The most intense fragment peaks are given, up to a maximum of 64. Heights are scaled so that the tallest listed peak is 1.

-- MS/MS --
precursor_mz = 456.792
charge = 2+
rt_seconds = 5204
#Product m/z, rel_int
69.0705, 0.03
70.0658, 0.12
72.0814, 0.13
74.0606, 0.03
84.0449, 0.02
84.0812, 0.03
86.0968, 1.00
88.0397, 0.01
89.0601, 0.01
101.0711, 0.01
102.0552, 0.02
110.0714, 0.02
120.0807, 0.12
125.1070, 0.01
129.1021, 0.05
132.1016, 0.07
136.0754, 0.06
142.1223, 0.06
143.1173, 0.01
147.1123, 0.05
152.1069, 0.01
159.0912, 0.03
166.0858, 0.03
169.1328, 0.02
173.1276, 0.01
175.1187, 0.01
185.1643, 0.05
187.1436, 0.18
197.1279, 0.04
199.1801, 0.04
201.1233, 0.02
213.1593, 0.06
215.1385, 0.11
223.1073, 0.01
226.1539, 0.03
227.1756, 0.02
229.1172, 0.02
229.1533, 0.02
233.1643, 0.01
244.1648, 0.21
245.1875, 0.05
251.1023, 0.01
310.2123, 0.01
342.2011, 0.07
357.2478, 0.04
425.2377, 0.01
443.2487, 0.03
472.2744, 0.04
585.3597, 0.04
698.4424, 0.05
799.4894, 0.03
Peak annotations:
147.1123	y1
244.1648	y2
357.2478	y3
472.2744	y4
585.3597	y5
698.4424	y6
799.4894	y7
215.1385	b2
129.1021	y1-H2O
226.1539	y2-H2O
197.1279	b2-H2O
310.2123	b3-H2O
187.1436	a2
199.1801	int(LI-CO)
201.1233	int(ID-CO)
227.1756	int(LI)
229.1172	int(ID)
342.2011	int(LID)
443.2487	int(TLID)
70.0658	imm. P
74.0606	imm. T
84.0812	imm. K-NH3
86.0968	imm. L/I
88.0397	imm. D
Sequences that fit:
* ITLIDLPK	0.99
Monoisotopic mass: 911.5692 Da; Matched intensity: 71%; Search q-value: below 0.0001; Protein's organism: Danio rerio; Observed mass: 911.569 Da

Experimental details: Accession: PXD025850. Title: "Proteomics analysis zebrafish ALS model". Source organism: Danio rerio. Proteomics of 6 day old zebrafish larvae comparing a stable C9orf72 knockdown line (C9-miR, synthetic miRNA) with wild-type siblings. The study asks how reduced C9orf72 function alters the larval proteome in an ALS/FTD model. Sample conditions: material: whole larvae; time: 6 days post fertilization. Protease for the digest: trypsin. The instrument was Q Exactive.